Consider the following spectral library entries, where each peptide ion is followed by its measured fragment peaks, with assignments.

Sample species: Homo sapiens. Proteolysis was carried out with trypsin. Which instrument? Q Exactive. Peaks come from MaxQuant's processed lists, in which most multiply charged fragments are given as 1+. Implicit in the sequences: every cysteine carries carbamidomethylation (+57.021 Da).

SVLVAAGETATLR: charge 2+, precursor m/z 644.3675
89.060	3	?
101.072	3	?
101.318	3	?
110.071	12	?
120.081	12	?
129.103	12	?
130.087	3	?
133.086	4	?
136.076	12	?
139.073	3	?
147.113	4	?
159.092	3	?
159.113	42	a2
159.584	4	?
167.352	3	?
171.113	4	internal VA
173.056	4	?
173.128	4	?
175.119	18	y1
185.165	28	internal VL-28
187.108	76	b2
213.159	23	internal VL
237.133	3	?
240.133	3	?
252.095	3	?
255.170	11	?
282.183	3	b3-18
284.198	10	internal LVA
300.191	69	b3
333.669	4	?
339.204	3	?
353.217	4	?
371.226	4	?
389.251	4	y3
399.258	5	b4
452.287	5	b5-18
460.287	6	y4
489.243	3	?
512.709	3	?
561.334	16	y5
657.395	3	?
666.338	3	?
690.376	10	y6
695.225	3	?
708.915	3	?
743.432	3	?
747.399	51	y7
773.395	3	?
818.437	58	y8
845.439	3	?
862.451	5	?
889.471	100	y9
988.545	30	y10
989.533	5	?
1101.615	10	y11
1109.702	3	?
Probability: 0.99

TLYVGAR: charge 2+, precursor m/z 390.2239
56.050	8	?
59.419	1	?
61.011	1	?
69.070	2	?
70.066	19	?
72.081	7	immonium V
74.061	10	a1
84.045	3	?
84.081	6	?
86.097	90	immonium L/I
91.058	7	?
91.642	1	?
99.055	1	?
101.071	10	?
102.055	1	?
104.053	9	?
110.071	3	?
112.087	2	immonium R-17
115.087	5	?
116.070	2	?
120.081	6	?
127.087	6	?
129.102	7	?
130.086	2	?
136.076	43	immonium Y
142.123	1	?
143.118	6	?
147.113	9	?
155.080	2	?
158.092	3	y1-17
159.801	3	?
175.119	15	y1
187.090	2	?
187.144	100	a2
201.123	2	?
215.139	18	b2
218.201	2	?
235.144	5	?
246.152	1	y2
249.160	16	?
250.365	1	?
258.145	8	?
263.141	1	?
276.154	13	?
286.150	6	y3-17
303.177	10	y3
312.957	1	?
322.186	6	?
355.070	21	?
357.066	6	?
372.207	1	?
373.080	2	?
402.246	16	y4
504.266	7	?
517.271	2	?
565.309	46	y5
624.280	2	?
667.326	5	?
678.389	2	y6
Probability: 0.99